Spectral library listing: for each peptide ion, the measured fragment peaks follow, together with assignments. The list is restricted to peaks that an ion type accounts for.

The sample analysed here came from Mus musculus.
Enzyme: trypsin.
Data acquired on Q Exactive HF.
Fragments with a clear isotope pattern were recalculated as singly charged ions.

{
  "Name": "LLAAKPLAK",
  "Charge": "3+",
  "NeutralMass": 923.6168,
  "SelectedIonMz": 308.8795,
  "peakList": [[147.113, 61, "y1"], [199.180, 100, "a2"], [200.140, 6, "y2-H2O"], [218.150, 36, "y2"], [227.175, 14, "b2"], [331.235, 8, "y3"], [410.276, 5, "y4-H2O"], [428.286, 90, "y4"], [556.381, 24, "y5"], [627.417, 16, "y6"], [698.453, 28, "y7"]]
}
Probability: 99%

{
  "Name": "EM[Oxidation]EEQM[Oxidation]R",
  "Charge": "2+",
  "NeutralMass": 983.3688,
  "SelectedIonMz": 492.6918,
  "peakList": [[175.119, 28, "y1"], [213.088, 21, "b2-CH4SO"], [258.156, 14, "y2-CH4SO"], [259.075, 98, "b2-H2O"], [277.086, 10, "b2"], [322.155, 38, "y2"], [386.215, 38, "y3-CH4SO"], [388.118, 18, "b3-H2O"], [450.213, 51, "y3"], [515.258, 32, "y4-CH4SO"], [561.248, 4, "y4-H2O"], [579.257, 40, "y4"], [644.302, 75, "y5-CH4SO"], [690.288, 24, "y5-H2O"], [708.300, 100, "y5"]]
}
Probability: 99%